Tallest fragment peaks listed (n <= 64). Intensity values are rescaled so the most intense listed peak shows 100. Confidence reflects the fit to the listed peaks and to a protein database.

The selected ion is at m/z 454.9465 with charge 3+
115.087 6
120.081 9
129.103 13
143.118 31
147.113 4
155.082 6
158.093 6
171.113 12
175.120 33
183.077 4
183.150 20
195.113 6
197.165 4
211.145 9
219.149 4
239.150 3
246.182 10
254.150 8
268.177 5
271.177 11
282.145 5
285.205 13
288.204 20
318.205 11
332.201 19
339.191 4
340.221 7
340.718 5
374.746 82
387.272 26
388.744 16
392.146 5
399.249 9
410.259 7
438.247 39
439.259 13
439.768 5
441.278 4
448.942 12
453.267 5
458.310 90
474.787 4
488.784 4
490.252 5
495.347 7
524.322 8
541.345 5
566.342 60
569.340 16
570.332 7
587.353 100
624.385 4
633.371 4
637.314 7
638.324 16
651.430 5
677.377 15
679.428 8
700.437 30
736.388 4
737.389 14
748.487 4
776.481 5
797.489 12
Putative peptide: [Gln->pyro-Glu]-QAVRKPLEAVLR 99%
PTMs: cyclisation to pyroglutamate on the N-terminus | Precursor mass error: +2.5 ppm | Share of listed intensity explained: 67% | Organism: Homo sapiens
Marked peaks:
AV-CO internal: 143.118
a_2: 155.082
y_1-NH3: 158.093
AV internal: 171.113
y_1: 175.120
b_2: 183.077
PL-CO internal: 183.150
PL internal: 211.145
a_3: 254.150
y_2-NH3: 271.177
b_3: 282.145
RK internal: 285.205
y_2: 288.204
b_6++: 332.201
y_3: 387.272
b_7++: 388.744
y_7++: 399.249
b_4: 438.247
y_4-NH3: 441.278
precursor-H2O+++: 448.942
b_8++: 453.267
y_4: 458.310
b_9++: 488.784
y_9++: 541.345
b_5: 566.342
y_5-H2O: 569.340
y_5: 587.353
y_6: 700.437
a_7: 748.487
b_7: 776.481
y_7: 797.489

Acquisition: The sample under study is from Homo sapiens. The enzyme used for digestion was trypsin. Ion dissociation was performed by HCD.